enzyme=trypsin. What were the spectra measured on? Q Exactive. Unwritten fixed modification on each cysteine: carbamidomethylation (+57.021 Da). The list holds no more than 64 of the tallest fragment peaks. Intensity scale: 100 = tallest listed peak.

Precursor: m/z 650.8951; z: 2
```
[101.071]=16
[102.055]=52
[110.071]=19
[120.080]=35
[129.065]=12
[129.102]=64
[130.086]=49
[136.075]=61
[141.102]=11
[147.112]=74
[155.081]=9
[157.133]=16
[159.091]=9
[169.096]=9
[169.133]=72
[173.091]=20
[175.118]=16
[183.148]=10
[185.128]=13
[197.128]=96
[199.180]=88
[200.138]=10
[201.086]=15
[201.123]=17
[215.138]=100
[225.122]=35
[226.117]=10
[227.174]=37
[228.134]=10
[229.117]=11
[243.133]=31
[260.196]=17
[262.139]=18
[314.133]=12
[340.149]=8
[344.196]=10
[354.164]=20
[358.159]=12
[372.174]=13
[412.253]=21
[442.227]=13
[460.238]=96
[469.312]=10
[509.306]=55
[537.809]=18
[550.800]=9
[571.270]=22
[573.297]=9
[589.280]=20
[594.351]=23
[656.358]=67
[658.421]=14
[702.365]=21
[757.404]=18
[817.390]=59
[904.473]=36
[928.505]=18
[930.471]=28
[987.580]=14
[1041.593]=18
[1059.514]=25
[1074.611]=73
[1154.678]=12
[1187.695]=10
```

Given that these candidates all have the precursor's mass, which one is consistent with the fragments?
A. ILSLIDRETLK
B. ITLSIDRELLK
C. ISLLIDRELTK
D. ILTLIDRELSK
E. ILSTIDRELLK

Option E.

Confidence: confident
Peaks accounted for:
  102.055 imm. E
  129.102 y1-H2O+
  130.086 y1-NH3+
  147.112 y1+
  199.180 a2+
  227.174 b2+
  260.196 y2+
  537.809 y9++
  594.351 y10++
  658.421 y5+
  928.505 b8+
  987.580 y8+
  1041.593 b9+
  1074.611 y9+
  1154.678 b10+
  1187.695 y10+